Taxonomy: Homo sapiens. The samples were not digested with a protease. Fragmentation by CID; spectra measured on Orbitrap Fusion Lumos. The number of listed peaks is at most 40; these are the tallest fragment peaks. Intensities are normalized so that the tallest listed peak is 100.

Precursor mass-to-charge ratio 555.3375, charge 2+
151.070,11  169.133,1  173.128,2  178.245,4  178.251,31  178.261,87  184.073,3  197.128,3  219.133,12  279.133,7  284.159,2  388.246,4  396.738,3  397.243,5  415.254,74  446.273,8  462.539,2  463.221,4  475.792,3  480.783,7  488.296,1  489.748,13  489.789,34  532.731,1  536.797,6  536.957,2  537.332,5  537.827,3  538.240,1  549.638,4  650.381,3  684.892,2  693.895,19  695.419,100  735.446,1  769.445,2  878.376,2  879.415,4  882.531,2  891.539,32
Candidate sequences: {"ARLPSGLPVSL": "99%"}
Elemental formula: C50H88N14O14
Share of listed intensity explained: 56%
Backbone bonds with an ion: 6 of 10
Protein's organism: Homo sapiens
Observed mass: 1108.660 Da
Order not fixed by the main ion series: A1-R2, P4-L7
Assigned peaks:
internal PV-CO	169.133
internal PV	197.128
y2+	219.133
internal PVS	284.159
b8++	396.738
y4-H2O+	397.243
y4+	415.254
b9++	446.273
b10-H2O++	480.783
b10++	489.789
b7+	695.419
y8+	769.445
y9+	882.531
b9+	891.539